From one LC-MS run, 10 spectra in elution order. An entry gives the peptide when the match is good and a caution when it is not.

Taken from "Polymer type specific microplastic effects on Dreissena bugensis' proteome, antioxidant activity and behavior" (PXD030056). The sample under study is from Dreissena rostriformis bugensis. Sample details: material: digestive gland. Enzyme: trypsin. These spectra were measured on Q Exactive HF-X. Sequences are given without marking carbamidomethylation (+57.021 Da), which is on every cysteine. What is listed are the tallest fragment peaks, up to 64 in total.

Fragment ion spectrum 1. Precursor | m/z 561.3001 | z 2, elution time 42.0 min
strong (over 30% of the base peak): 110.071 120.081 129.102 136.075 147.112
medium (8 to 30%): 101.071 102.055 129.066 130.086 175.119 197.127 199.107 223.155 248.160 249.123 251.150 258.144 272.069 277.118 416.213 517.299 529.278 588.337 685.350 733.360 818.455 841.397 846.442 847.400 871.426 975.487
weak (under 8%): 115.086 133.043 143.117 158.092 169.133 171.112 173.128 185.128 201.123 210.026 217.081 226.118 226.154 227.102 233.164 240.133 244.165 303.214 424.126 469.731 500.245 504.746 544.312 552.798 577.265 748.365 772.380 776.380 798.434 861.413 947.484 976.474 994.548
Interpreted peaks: 147.11 y1, 577.27 b4, 733.36 b6, 846.44 b7, 975.49 b8, 129.10 y1-H2O, 130.09 y1-NH3, 258.14 y2-H2O, 101.07 a1, 947.48 a8, 102.06 immonium E, 136.08 immonium Y
Sequences that fit:
* QRYEVGLEK (prob. 70%)
* something else (prob. 30%)

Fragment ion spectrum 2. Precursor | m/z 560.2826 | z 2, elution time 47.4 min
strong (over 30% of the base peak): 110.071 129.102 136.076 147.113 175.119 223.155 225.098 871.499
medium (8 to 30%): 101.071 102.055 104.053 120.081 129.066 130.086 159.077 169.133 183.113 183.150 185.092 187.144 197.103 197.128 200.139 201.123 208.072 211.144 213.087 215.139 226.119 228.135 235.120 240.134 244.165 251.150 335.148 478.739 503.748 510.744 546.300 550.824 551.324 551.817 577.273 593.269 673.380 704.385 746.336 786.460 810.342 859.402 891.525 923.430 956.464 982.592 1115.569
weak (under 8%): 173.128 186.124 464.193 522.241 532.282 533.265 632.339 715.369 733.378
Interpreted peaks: 147.11 y1, 810.34 y6, 923.43 y7, 510.74 y8²⁺, 197.13 b2, 129.10 y1-H2O, 130.09 y1-NH3, 169.13 a2, 101.07 immonium Q, 102.06 immonium E, 104.05 immonium M
Sequences that fit:
* VPLM[Oxidation]ECVQK (prob. 60%)
* something else (prob. 40%)

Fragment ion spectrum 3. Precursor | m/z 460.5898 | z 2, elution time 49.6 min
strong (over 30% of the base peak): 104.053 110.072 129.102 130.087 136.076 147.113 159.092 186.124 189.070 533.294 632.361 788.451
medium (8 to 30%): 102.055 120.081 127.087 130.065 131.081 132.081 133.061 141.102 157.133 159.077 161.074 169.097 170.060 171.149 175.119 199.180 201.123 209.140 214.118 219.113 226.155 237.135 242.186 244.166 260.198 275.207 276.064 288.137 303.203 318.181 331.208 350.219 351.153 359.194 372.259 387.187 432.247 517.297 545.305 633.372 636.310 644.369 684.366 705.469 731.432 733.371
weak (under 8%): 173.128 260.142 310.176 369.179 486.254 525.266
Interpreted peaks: none
Sequences that fit: no confident match

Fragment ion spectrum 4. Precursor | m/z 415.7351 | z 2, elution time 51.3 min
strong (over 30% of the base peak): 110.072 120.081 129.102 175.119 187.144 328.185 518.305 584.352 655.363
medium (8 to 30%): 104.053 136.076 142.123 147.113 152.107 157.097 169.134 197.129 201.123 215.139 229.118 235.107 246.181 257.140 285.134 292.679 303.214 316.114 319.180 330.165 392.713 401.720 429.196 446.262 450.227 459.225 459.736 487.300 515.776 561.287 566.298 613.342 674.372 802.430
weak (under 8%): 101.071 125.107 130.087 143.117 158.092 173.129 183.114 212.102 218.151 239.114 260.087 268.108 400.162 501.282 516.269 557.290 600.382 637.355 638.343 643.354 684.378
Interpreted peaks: none
Sequences that fit: no reliable match

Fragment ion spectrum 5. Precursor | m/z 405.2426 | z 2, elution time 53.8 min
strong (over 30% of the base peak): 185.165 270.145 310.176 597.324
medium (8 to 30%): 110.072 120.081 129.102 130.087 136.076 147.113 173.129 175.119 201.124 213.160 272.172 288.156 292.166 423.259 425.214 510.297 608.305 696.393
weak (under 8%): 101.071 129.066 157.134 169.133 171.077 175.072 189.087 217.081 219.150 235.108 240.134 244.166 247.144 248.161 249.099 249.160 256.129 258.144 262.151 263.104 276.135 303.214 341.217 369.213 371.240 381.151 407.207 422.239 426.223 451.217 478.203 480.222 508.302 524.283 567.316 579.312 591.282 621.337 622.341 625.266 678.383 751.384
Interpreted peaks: 147.11 y1, 310.18 y2, 423.26 y3, 510.30 y4, 597.32 y5, 696.39 y6, 213.16 b2, 129.10 y1-H2O, 130.09 y1-NH3, 292.17 y2-H2O, 579.31 y5-H2O, 678.38 y6-H2O, 369.21 b4-H2O, 185.17 a2, 173.13 int SL-CO, 175.07 int SS, 201.12 int SL, 270.15 int SSL-H2O, 288.16 int SSL, 451.22 int SSLY, 136.08 immonium Y
Sequences that fit:
* LVSSLYK (prob. 98%)

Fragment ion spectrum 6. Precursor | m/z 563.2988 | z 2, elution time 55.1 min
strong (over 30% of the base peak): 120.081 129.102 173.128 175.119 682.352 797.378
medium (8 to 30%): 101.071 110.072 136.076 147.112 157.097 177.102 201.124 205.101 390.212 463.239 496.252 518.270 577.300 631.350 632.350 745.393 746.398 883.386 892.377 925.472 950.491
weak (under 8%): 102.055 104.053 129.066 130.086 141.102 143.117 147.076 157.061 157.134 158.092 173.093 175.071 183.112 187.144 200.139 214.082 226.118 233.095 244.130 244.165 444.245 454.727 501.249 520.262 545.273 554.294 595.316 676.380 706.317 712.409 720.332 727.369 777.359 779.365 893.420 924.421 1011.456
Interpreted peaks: 175.12 y1, 496.25 y4, 595.32 y5, 682.35 y6, 797.38 y7, 925.47 y8, 463.24 y8²⁺, 201.12 b2, 444.25 b4, 158.09 y1-NH3, 779.37 y7-H2O, 454.73 y8-NH3²⁺, 183.11 b2-H2O, 173.13 a2, 554.29 parent-H2O²⁺, 147.08 int SS-CO, 157.06 int SS-H2O, 175.07 int SS, 244.13 int KD, 120.08 immonium F
Sequences that fit:
* SLKDSVSSFR (prob. 95%)

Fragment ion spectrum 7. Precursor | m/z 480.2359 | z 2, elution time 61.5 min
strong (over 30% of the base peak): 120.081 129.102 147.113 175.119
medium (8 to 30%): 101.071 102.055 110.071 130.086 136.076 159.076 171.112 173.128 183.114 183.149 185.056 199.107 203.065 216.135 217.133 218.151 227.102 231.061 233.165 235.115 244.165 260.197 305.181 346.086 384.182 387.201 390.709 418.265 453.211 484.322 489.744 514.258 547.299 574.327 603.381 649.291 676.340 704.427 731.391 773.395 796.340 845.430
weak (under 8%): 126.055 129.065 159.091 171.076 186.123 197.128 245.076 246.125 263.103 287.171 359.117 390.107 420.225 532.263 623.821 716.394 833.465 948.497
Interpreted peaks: none
Sequences that fit: no reliable match
Several fragments fit a peptide of similar m/z: LFDDDETGKISAK, charge 3, m/z 480.24; its peaks: 147.11 y1, 218.15 y2, 305.18 y3, 418.27 y4, 603.38 y6, 704.43 y7, 948.50 y9

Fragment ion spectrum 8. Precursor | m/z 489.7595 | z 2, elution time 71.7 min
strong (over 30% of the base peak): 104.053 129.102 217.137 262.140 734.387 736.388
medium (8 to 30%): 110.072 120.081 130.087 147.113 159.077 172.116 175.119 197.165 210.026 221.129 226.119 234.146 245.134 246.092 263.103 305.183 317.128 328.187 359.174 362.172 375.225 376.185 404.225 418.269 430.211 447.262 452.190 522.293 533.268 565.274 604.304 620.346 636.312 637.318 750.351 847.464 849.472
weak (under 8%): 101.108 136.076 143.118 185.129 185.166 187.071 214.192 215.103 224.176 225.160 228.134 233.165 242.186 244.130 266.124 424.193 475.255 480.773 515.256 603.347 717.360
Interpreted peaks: 147.11 y1, 234.15 y2, 305.18 y3, 418.27 y4, 620.35 y6, 734.39 y7, 847.46 y8, 245.13 b2, 359.17 b3, 129.10 y1-H2O, 130.09 y1-NH3, 717.36 y7-NH3, 217.14 a2, 317.13 int NMA, 430.21 int LNMA, 101.11 immonium K, 104.05 immonium M
Sequences that fit:
* MLNMALASK (prob. 95%)
Looks chimeric with: KIVDFLDK, charge 2, m/z 489.29; its peaks: 242.19 b2, 262.14 y2, 375.23 y3, 522.29 y4, 603.35 b5, 637.32 y5, 736.39 y6, 849.47 y7

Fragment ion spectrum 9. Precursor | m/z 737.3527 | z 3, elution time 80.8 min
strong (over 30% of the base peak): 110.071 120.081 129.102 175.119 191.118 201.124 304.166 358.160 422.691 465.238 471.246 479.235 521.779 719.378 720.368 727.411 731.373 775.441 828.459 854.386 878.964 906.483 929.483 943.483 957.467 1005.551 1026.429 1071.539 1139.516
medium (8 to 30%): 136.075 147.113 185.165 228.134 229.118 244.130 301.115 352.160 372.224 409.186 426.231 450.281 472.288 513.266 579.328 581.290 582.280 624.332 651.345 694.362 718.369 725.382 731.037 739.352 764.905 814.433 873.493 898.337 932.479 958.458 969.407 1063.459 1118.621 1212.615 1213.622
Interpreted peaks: none
Sequences that fit: no confident match

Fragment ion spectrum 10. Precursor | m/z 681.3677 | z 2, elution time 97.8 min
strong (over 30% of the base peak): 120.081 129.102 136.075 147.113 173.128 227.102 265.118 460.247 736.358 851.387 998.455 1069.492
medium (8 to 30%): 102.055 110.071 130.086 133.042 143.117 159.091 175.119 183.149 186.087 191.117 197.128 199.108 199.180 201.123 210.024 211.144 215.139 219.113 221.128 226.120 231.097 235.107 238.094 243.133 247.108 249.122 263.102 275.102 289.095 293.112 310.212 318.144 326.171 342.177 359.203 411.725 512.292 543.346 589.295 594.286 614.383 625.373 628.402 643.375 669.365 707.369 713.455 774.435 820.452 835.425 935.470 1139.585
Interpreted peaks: none
Sequences that fit: not identified